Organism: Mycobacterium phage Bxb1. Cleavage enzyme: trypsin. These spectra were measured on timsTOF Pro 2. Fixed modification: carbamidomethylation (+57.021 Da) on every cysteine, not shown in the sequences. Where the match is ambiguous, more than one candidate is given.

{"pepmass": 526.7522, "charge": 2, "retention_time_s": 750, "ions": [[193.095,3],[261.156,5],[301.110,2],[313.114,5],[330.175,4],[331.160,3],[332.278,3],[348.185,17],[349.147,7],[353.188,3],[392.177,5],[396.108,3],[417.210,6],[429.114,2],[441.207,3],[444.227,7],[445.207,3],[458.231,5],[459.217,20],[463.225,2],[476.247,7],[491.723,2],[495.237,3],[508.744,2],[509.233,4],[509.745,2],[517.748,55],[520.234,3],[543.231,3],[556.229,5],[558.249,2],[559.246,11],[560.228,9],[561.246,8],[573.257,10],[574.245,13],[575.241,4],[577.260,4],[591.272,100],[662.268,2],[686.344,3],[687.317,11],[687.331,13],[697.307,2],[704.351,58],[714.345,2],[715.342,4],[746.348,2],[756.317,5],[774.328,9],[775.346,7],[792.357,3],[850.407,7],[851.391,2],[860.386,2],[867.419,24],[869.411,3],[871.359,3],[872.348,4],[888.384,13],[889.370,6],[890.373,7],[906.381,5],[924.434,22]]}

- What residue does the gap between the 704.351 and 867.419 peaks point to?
  Measured gap 163.068 versus residue mass 163.063: a match to tyrosine (Y).

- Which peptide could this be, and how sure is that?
  QGYLDQSNK
Chance of being right: 99%

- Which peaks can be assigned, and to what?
  y_2: 261.156
y_3-H2O: 330.175
y_3-NH3: 331.160
y_3: 348.185
b_3: 349.147
b_4-H2O: 444.227
b_4-NH3: 445.207
y_4-H2O: 458.231
y_4-NH3: 459.217
y_4: 476.247
parent-H2O²⁺: 517.748
b_5-H2O: 559.246
b_5-NH3: 560.228
y_5-H2O: 573.257
y_5-NH3: 574.245
b_5: 577.260
y_5: 591.272
y_6-H2O: 686.344
b_6-H2O: 687.317
y_6-NH3: 687.331
y_6: 704.351
b_7-H2O: 774.328
b_7: 792.357
y_7-NH3: 850.407
y_7: 867.419
b_8-H2O: 888.384
b_8-NH3: 889.370
b_8-NH3 iso1: 890.373
b_8: 906.381
y_8: 924.434

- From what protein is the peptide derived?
  Major capsid protein (14, Q9B0A7), residues 140 to 148.

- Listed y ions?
  y2, y3, y4, y5, y6, y7 and y8.

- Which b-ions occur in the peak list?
  b3, b5, b7 and b8.